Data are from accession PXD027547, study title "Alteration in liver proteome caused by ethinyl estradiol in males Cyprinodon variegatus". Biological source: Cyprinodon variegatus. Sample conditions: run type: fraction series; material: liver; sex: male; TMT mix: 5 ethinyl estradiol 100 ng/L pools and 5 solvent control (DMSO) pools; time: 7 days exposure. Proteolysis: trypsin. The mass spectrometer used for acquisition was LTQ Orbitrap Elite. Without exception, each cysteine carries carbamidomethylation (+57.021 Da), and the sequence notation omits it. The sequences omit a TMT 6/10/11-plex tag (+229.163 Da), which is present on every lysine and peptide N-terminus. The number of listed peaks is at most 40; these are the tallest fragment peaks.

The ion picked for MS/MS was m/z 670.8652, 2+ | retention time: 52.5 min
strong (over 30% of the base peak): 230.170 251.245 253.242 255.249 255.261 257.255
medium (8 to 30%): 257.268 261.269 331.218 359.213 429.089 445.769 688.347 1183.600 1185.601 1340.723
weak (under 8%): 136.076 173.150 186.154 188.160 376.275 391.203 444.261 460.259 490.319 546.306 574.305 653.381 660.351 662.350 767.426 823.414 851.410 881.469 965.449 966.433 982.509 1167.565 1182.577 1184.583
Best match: ETNNYNK
Estimated confidence: 0.90
Modified residues: only the fixed ones
Fragment matches: 230.17 [intact tag], 1340.72 [precursor], 359.21 [b(1)], 688.35 [b(4)], 331.22 [a(1)], 490.32 [y(2)], 376.28 [y(1)], 653.38 [y(3)], 460.26 [b(2)], 574.31 [b(3)], 767.43 [y(4)], 660.35 [a(4)], 823.41 [a(5)], 982.51 [y(6)], 662.35 [precursor-NH3++], 546.31 [a(3)], 965.45 [b(6)], 881.47 [y(5)], 851.41 [b(5)], 136.08 [immonium Y]